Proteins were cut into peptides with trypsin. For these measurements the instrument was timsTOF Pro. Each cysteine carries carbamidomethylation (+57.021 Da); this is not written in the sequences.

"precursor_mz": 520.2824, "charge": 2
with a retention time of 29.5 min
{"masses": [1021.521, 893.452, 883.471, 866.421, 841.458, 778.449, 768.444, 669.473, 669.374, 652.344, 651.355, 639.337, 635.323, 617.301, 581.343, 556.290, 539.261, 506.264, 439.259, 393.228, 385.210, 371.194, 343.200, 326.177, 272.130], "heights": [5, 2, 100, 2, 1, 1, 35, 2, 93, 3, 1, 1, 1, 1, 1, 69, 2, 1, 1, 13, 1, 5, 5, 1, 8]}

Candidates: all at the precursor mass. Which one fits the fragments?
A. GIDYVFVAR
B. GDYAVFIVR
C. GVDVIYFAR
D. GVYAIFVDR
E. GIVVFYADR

Best fit: C
Matches (b and y ions) = 0 for A, 0 for B, 6 for C, 2 for D and 0 for E.

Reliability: firm
Assigned peaks: a4 at 343.20 | b4 at 371.19 | y3 at 393.23 | y4-17 at 539.26 | y4 at 556.29 | y5-17 at 652.34 | y5 at 669.37 | y6 at 768.44 | y7 at 883.47